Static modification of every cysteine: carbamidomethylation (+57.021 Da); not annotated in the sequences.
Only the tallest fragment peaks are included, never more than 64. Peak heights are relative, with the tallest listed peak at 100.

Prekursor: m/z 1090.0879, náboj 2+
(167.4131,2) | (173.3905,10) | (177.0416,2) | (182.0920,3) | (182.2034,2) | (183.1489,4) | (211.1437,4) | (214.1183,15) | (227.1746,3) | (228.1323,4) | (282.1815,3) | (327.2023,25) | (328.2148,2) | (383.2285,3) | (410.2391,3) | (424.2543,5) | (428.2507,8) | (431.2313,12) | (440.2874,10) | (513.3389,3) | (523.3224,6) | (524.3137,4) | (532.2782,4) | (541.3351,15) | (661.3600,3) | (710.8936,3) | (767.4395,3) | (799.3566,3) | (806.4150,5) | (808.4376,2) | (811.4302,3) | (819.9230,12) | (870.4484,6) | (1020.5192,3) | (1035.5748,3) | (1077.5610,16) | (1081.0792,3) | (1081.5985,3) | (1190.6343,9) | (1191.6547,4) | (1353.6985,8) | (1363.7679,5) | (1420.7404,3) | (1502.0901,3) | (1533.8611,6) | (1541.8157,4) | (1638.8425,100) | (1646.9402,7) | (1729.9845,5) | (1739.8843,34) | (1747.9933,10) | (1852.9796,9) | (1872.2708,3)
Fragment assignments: 806.4150 (y7); 1077.5610 (y10); 1190.6343 (y11); 1353.6985 (y12); 1638.8425 (y15); 819.9230 (y15^2); 1739.8843 (y16); 870.4484 (y16^2); 1852.9796 (y17); 214.1183 (b2); 327.2023 (b3); 440.2874 (b4); 541.3351 (b5); 523.3224 (b5-H2O); 524.3137 (b5-NH3); 513.3389 (a5); 1081.0792 (precursor-H2O^2); 227.1746 (internal-II); 228.1323 (internal-NI)
Sequences that fit:
#1 VNIITPSTYIGTIMELAQSK (confidence 99%)
Modified residues: none | Chemical formula: C97H163N23O31S | Precursor error: +0.3 ppm | Share of listed intensity explained: 67% | Bonds covered: 8 of 19 | Order taken from the database: V1-N2, P6-T8, G11-I13, M14-K20

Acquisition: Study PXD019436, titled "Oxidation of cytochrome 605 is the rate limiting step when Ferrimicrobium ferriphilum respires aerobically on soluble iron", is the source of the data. Sampled organism(s): Ferrimicrobium acidiphilum DSM 19497. The peptides come from proteins digested with trypsin. The measurements used Orbitrap Fusion as the mass spectrometer and HCD for fragmentation.